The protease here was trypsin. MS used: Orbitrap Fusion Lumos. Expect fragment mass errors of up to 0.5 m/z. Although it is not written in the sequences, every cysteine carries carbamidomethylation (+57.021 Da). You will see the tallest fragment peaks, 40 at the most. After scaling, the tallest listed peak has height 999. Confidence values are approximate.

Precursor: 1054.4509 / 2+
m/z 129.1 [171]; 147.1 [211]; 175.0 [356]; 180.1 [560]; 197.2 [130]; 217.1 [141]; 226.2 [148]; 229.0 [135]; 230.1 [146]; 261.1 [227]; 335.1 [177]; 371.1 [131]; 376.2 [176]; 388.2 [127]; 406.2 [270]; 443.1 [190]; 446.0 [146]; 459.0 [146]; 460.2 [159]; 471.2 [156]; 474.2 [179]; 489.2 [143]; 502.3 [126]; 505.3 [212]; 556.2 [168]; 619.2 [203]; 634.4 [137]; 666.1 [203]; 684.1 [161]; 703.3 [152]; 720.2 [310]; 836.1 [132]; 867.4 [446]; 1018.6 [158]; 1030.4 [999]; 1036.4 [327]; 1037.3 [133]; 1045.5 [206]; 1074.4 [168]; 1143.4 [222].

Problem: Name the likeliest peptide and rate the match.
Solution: LM[Oxidation]DEDTDEIYFTNVACR (0.99)

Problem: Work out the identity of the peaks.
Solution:
- 175.0: y1
- 261.1: b2
- 335.1: y2
- 376.2: b3
- 406.2: y3
- 505.3: y4 or b4
- 619.2: y5
- 703.3: y6-NH3 or b6-H2O
- 720.2: y6
- 836.1: b7
- 867.4: y7
- 1030.4: y8
- 1045.5: p-H2O 2+
- 1143.4: y9